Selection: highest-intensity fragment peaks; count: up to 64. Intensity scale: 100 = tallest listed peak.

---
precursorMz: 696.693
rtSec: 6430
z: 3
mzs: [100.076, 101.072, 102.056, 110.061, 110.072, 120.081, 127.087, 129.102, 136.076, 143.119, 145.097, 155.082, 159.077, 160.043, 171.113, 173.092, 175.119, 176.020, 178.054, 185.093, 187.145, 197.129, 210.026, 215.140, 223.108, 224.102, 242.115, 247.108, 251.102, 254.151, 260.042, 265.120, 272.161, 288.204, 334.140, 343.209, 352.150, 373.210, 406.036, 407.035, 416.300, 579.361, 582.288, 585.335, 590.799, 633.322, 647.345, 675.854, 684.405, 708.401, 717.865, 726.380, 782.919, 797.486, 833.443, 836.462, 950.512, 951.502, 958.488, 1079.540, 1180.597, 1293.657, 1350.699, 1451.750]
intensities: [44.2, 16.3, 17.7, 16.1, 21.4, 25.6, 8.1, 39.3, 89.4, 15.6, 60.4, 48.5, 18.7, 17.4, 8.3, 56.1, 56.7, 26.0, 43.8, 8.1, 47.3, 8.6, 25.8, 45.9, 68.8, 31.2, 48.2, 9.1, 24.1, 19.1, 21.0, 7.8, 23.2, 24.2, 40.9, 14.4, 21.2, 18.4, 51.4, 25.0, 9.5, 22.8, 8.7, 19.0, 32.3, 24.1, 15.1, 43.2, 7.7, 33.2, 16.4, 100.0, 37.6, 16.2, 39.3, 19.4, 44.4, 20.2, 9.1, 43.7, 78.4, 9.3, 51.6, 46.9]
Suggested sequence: ATSYTITGLTENQEYKIR (very strong, 99%)
PTMs: none
Theoretical neutral mass: 2087.0535 Da
Protein match: Titin (TTN, Q8WZ42)
Taxon: Homo sapiens
Order not shown by the fragments: A1-T2, S3-Y4
Fragment assignments: 101.072 Q immonium, 102.056 E immonium, 136.076 Y immonium, 143.119 GL-28 internal, 145.097 a2, 155.082 b2-18, 159.077 TG internal, 171.113 GL internal, 173.092 b2, 175.119 y1, 187.145 TI-28 internal, 197.129 TI-18 internal, 215.140 TI internal, 223.108 SY-28 internal, 242.115 b3-18, 247.108 YT-18 internal, 251.102 SY internal, 254.151 ITG-18 internal, 265.120 YT internal, 272.161 ITG internal, 288.204 y2, 334.140 TSY-18 internal, 352.150 TSY internal, 373.210 TITG internal, 416.300 y3, 579.361 y4, 582.288 y9-17(2+), 590.799 y9(2+), 647.345 y10(2+), 675.854 y11(2+), 708.401 y5, 717.865 y12-17(2+), 726.380 y12(2+), 782.919 y13(2+), 833.443 y14(2+), 836.462 y6, 950.512 y7, 958.488 y16(2+), 1079.540 y8, 1180.597 y9, 1350.699 y11, 1451.750 y12

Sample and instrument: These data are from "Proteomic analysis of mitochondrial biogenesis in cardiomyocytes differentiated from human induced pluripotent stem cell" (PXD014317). The study covers Homo sapiens and Mus musculus. Sample conditions: material: iPSC-derived cardiomyocytes; time: day 39 of differentiation; extract: mitochondria-enriched protein extract. Digested with trypsin. These spectra were measured on Q Exactive.